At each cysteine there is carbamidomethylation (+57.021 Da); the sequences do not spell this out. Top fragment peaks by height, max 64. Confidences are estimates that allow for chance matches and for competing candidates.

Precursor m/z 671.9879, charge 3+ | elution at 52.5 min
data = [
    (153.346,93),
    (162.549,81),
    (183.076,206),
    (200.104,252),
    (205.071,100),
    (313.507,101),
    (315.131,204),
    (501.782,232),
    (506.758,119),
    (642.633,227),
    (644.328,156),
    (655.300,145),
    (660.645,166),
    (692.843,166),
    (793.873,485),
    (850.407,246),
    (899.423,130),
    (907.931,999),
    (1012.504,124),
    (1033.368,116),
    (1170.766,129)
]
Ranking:
1. AQDLSDDEKHDNKELTR (confidence 0.90)
Modifications: none; Backbone bonds with an ion: 5 of 16; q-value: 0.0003; Precursor neutral mass: 2012.942 Da
What each peak is: b2-NH3 183.076 | b2 200.104 | b3 315.131 | y8++ 506.758 | y11++ 692.843 | y13++ 793.873 | y14++ 850.407 | y15-NH3++ 899.423 | y15++ 907.931 | y8 1012.504

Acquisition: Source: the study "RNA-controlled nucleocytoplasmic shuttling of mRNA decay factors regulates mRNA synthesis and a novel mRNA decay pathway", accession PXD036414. This sample is of Saccharomyces cerevisiae origin. The sample: treatment: anti-FLAG pull-down (bait Xrn1-FLAG); extract: SDS-PAGE in-gel tryptic digest. Enzymatic digestion was performed using trypsin. The fragmentation method was HCD, and the measurements were made on Q Exactive.